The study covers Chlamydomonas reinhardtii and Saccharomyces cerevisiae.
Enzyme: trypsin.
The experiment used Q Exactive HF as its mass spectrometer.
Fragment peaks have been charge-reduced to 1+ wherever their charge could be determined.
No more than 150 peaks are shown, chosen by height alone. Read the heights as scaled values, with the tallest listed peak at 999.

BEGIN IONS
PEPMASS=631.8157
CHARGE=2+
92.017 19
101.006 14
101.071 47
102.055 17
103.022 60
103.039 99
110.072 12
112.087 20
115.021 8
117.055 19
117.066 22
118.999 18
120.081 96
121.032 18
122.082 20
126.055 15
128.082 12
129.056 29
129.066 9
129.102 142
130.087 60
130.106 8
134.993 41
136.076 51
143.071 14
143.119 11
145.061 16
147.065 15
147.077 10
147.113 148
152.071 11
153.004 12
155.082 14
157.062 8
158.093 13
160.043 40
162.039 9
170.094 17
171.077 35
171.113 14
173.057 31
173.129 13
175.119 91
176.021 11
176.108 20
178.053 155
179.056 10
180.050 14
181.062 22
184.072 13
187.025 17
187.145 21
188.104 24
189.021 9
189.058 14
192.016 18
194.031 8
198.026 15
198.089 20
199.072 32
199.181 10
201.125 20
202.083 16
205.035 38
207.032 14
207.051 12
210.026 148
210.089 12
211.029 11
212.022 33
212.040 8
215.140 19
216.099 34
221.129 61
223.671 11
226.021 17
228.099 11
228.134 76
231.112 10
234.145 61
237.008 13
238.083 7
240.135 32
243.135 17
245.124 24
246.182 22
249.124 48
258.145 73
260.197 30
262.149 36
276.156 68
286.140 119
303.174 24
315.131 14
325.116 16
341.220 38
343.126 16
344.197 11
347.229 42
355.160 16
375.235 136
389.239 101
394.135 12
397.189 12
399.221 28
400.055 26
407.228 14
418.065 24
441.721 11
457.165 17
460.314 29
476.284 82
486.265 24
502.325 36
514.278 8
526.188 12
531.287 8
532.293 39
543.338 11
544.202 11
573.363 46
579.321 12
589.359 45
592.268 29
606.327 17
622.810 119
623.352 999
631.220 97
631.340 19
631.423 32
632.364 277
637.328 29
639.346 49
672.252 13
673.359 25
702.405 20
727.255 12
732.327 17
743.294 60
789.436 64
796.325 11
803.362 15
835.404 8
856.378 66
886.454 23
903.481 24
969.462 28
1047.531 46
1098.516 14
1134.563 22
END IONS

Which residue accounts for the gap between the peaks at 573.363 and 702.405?
Here the gap is 129.042, a match for glutamate (E) with its residue mass of 129.043.

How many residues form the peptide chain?
The peptide has 12 residues.

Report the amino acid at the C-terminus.
Lysine, symbol K.

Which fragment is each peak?
147.11 [y1+]; 129.10 [y1-H2O+]; 622.81 [precursor-H2O++]; 389.24 [y3+]; 258.15 [y2-H2O+]; 276.16 [y2+]; 856.38 [b9-H2O+]; 789.44 [y7+]; 743.29 [b8-H2O+]; 130.09 [y1-NH3+]; 101.07 [a1+]; 573.36 [y5+]; 1047.53 [y10+]; 502.33 [y4+]; 216.10 [b2+]; 199.07 [b2-NH3+]; 969.46 [b10-H2O+]; 188.10 [a2+]; 245.12 [a3+]; 903.48 [y8+]; 886.45 [y8-NH3+]; 1134.56 [y11+]; 702.41 [y6+]; 198.09 [b2-H2O+]; 102.06 [imm. E]; 457.17 [b5-NH3+]; 343.13 [b4-NH3+]; 1098.52 [b11-H2O+]; 672.25 [b7-H2O+]; 544.20 [b6-NH3+]; 130.11 [y1-H2O+ iso1]

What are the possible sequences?
QSGSNSEAILEK
Reliability: confident, 99%